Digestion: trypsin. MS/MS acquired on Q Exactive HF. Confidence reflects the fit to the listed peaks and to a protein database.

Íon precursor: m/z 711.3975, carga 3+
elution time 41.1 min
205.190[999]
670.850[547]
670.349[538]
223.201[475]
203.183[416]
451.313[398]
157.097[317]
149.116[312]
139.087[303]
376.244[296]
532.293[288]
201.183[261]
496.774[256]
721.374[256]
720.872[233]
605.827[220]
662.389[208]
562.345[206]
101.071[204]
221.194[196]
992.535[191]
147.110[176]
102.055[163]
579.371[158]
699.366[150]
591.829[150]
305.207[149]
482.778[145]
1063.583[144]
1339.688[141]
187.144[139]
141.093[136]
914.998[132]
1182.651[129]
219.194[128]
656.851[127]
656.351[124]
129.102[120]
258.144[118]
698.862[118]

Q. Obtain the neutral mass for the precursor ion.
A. It comes to 2131.171 Da, via (m/z − 1.00728) × 3.

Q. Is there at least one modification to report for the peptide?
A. Yes. Modification list: an iTRAQ 8-plex tag on the N-terminus and an iTRAQ 8-plex tag on K13.

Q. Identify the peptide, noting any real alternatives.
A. [iTRAQ8plex]-AFRPSEAFETLQK[iTRAQ8plex] - 99%

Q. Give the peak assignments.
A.
m/z 101.071: Imm-Q
m/z 102.055: Imm-E
m/z 376.244: b1+
m/z 451.313: y1+
m/z 496.774: b6++
m/z 532.293: b7++
m/z 562.345: y2-NH3+
m/z 579.371: y2+
m/z 605.827: b8++
m/z 662.389: b3-NH3+
m/z 670.349: b9++
m/z 670.850: b9++ M+1
m/z 720.872: b10++
m/z 721.374: b10++ M+1
m/z 992.535: b6+
m/z 1063.583: b7+
m/z 1339.688: b9+